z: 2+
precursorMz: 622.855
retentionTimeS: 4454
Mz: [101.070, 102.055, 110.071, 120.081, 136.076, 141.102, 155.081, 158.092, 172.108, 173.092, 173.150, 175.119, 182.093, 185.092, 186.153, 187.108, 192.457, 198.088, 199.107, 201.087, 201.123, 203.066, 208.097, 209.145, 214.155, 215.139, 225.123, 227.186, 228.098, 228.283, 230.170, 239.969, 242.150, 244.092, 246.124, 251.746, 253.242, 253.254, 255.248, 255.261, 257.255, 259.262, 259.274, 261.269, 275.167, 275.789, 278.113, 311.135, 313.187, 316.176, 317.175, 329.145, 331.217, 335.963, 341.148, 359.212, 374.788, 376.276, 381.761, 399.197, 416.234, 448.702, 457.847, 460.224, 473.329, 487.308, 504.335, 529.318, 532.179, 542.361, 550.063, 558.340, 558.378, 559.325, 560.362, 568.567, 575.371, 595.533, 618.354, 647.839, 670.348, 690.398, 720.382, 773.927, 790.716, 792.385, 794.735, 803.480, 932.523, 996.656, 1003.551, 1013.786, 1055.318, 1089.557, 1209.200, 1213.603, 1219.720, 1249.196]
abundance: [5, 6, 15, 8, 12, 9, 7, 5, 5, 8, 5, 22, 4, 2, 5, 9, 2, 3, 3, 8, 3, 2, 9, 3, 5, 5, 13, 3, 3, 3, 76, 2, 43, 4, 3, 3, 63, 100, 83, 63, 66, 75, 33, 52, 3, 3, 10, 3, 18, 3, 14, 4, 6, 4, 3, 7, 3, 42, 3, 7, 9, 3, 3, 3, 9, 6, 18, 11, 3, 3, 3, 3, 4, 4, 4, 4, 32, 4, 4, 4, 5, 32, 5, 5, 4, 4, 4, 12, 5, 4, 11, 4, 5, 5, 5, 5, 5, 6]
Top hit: LQAEIDAQK[+229.1629] (99%)
Modified residues: a TMT 6/10/11-plex tag on K9
Molecular formula: C51[13C]4H94N13[15N]O18
Matched intensity: 25%
Bonds covered: 7 of 8
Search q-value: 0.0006
Organism: Mytilus galloprovincialis
Residues the ladder does not order: L1-Q2
Labelled peaks: Imm-Q (101.070), Imm-E (102.055), a2 (214.155), b2-NH3 (225.123), tag ion (230.170), b2 (242.150), b3 (313.187), y1 (376.276), y2-NH3 (487.308), y2 (504.335), y3-NH3 (558.340), y3 (575.371), y4 (690.398), y5 (803.480), y6 (932.523)

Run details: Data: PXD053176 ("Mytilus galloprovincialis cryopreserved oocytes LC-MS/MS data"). The sample was obtained from Mytilus galloprovincialis. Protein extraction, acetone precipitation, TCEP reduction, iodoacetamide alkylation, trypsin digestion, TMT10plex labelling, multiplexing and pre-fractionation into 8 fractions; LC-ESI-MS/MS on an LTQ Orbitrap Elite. Conditions of this sample: material: oocytes; multiplexed conditions: seawater control, DMSO 1.5 M, ethylene glycol 1.5 M, each cryoprotectant with flash freezing or monitored slow freezing; fraction: 1. The protease here was trypsin. The spectra were recorded on LTQ Orbitrap Elite.